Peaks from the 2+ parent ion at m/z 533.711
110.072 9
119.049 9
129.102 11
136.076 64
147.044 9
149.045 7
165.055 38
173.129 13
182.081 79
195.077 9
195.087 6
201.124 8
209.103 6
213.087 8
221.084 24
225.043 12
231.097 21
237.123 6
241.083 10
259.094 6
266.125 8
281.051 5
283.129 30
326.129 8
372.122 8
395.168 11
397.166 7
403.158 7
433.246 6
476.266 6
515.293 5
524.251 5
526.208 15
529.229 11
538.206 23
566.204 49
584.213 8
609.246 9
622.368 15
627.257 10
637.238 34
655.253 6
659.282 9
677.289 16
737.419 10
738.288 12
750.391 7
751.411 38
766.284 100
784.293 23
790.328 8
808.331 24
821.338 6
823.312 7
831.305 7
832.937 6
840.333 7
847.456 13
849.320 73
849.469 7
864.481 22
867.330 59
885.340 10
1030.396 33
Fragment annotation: 766.28 is b7-H2O, 182.08 is y1, 136.08 is imm Y, 867.33 is b8-H2O, 566.20 is b5-H2O, 637.24 is b6-H2O, 283.13 is y2, 808.33 is y7, 784.29 is b7, 231.10 is a2, 677.29 is y6, 395.17 is internal GHAE, 241.08 is b2-H2O, 627.26 is a6, 885.34 is b8, 659.28 is y6-H2O, 110.07 is imm H, 266.13 is internal GHA, 372.12 is b3-H2O, 326.13 is internal MGH, 584.21 is b5, 397.17 is internal MGHA, 195.09 is internal GH, 259.09 is b2, 209.10 is internal HA, 655.25 is b6
Sequence: EEMGHAETY
Confidence: confident, 99%
Mods: none
Calculated monoisotopic mass: 1065.4073 Da
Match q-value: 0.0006
Protein: Protein strawberry notch homolog 1 (SBNO1, A3KN83)
Protein's organism: Homo sapiens

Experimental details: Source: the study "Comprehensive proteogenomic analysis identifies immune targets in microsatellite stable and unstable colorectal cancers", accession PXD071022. This one is from Homo sapiens. Sample conditions: material: primary tumor tissue (colon); clinical group: colorectal adenocarcinoma; extract: HLA class I peptides (W6/32 immunoprecipitation). Note that the peptides were measured with no protease digestion. Measurements were performed with Orbitrap Ascend as the instrument.